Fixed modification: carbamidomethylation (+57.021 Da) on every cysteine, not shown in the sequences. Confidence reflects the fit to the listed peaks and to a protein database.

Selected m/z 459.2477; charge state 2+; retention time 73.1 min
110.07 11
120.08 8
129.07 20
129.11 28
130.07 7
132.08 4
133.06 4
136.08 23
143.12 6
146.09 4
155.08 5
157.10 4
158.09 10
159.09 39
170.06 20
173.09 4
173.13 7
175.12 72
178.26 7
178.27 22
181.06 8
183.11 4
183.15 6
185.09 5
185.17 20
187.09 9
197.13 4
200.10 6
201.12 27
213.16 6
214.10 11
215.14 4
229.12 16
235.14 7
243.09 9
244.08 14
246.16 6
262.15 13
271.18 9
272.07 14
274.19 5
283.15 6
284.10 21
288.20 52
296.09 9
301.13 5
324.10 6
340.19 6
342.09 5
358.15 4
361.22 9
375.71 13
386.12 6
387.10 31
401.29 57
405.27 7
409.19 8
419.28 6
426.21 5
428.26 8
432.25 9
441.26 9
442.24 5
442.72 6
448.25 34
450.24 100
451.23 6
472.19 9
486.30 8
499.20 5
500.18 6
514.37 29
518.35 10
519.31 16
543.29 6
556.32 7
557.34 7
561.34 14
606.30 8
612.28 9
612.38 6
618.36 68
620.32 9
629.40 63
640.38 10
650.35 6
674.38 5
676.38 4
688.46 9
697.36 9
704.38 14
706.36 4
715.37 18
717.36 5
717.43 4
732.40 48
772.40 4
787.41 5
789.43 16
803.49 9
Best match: QCDILLR (confidence 0.99)
Modifications: only the fixed ones
Chemical formula: C38H68N12O12S
Monoisotopic mass: 916.4800 Da
Matched intensity: 35%
Backbone bonds with an ion: 6 of 6
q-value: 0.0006
Protein match: 2-oxoadipate dioxygenase/decarboxylase (RHE_CH04053, Q2K2Y9)
Measured neutral mass: 916.481 Da
Fragment annotation:
158.09  y1-NH3
175.12  y1
271.18  y2-NH3
272.07  b2-NH3
288.20  y2
386.12  b3-H2O
387.10  b3-NH3
401.29  y3
450.24  precursor-H2O(2+)
499.20  b4-H2O
500.18  b4-NH3
514.37  y4
612.28  b5-H2O
629.40  y5
772.40  y6-NH3
789.43  y6
Apparently also in the isolation window: WNGLSVSR (2+, m/z 459.74): y2 262.15, b2 301.13, b3 358.15, y3 361.22, y4 448.25, y5 561.34, y6 618.36, y7 732.40

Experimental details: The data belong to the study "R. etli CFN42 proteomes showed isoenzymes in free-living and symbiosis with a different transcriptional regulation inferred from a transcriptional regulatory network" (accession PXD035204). The sample under study is from Rhizobium etli CFN 42. Experimental condition: strain: CFN42; material: free-living cells; setting: free-living culture; time: 6 h growth; medium: minimal medium with ammonium chloride and succinate. The protease used was trypsin. Setup: LTQ, HCD.